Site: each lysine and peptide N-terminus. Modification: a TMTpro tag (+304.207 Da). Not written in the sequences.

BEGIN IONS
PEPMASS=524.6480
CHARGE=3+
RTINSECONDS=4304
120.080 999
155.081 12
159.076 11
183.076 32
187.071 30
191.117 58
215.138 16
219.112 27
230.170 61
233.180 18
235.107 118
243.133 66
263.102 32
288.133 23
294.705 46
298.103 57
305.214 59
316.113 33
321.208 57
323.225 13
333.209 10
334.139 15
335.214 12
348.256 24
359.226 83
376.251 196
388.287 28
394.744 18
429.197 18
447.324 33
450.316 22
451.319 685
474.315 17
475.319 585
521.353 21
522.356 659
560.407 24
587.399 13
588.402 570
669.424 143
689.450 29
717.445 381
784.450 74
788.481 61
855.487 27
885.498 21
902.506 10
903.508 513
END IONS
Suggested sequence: AVLEADFAK, 99%
Formula: C60[13C]14H120N12[15N]4O20 | Theoretical neutral mass: 1570.9216 Da | Cleavages seen: 8 of 8 | Protein match: Proteasome subunit beta type-7 (PSMB7, Q99436) | Protein positions: 23-31 | Protein's organism: Homo sapiens | Measured neutral mass: 1570.922 Da | Peptide ends: one end was not made by the enzyme
Fragment ions: 120.08 = imm(F), 159.08 = internal-AD-CO, 187.07 = internal-AD, 191.12 = internal-FA-CO, 215.14 = internal-LE-CO, 219.11 = internal-FA, 235.11 = internal-DF-CO, 243.13 = internal-LE, 263.10 = internal-DF, 298.10 = internal-EAD-H2O, 305.21 = cleaved tag, 316.11 = internal-EAD, 334.14 = internal-ADF, 335.21 = y3++, 348.26 = a1, 376.25 = b1, 429.20 = internal-LEAD, 447.32 = a2, 451.32 = y1, 475.32 = b2, 522.36 = y2, 560.41 = a3, 588.40 = b3, 669.42 = y3, 689.45 = a4, 717.45 = b4, 784.45 = y4, 788.48 = b5, 855.49 = y5, 885.50 = b6-H2O, 903.51 = b6

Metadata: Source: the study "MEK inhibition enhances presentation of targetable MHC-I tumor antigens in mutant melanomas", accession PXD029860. The biological material was derived from Homo sapiens. Recorded for this sample: strain: SK-MEL-28; material: melanoma cells. The enzyme used for digestion was trypsin. How were the spectra acquired? On Orbitrap Exploris 480, using HCD.